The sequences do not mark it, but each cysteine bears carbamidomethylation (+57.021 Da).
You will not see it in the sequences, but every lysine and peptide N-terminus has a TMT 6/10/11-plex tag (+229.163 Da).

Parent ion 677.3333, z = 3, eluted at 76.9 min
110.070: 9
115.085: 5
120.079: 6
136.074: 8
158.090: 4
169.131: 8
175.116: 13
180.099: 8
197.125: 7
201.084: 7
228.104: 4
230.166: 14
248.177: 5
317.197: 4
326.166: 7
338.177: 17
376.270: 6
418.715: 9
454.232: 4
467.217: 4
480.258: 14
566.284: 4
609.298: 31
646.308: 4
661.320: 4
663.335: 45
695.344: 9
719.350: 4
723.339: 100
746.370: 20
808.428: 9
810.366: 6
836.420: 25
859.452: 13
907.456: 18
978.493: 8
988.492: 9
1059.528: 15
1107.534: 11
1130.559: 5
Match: SYENLAAEIM[Oxidation]PVEYR - almost certain, 99%
PTMs: oxidation on M10
Elemental formula: C87[13C]4H141N20[15N]O29S
Precursor mass error: -12.2 ppm
Explained intensity: 88%
Cleavages seen: 14 of 14
Source protein: Protein Hook homolog 1 (Hook1, Q8BIL5)
Taxon: Mus musculus
Neutral mass: 2028.978 Da
Stretches of unproven order: none
Matched peaks:
m/z 175.116: y1 +R
m/z 338.177: y2 +Y
m/z 467.217: y3 +E
m/z 566.284: y4 +V
m/z 663.335: y5 +P
m/z 810.366: y6 +M[Oxidation]
m/z 317.197: b1 +S
m/z 480.258: b2 +Y
m/z 609.298: b3 +E
m/z 723.339: b4 +N
m/z 836.420: b5 +L
m/z 907.456: b6 +A
m/z 978.493: b7 +A
m/z 1107.534: b8 +E
m/z 158.090: y1-NH3
m/z 646.308: y5-NH3
m/z 746.370: y6-CH4SO
m/z 859.452: y7-CH4SO
m/z 988.492: y8-CH4SO
m/z 1059.528: y9-CH4SO
m/z 1130.559: y10-CH4SO
m/z 695.344: a4
m/z 808.428: a5
m/z 169.131: internal PV-CO
m/z 197.125: internal PV
m/z 201.084: internal AE
m/z 326.166: internal PVE
m/z 136.074: imm Y
m/z 230.166: intact tag

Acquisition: Taxonomy: Mus musculus. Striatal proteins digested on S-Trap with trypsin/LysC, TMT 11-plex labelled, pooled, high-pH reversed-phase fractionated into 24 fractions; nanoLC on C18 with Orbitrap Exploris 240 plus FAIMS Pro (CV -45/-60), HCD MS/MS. Sample details: run type: fraction series; material: striatum; mixed conditions: vehicle + L-dopa and sitagliptin + L-dopa; fraction: fraction 11. Digest: trypsin. The measurements used Orbitrap Exploris 240 as the mass spectrometer and HCD for fragmentation.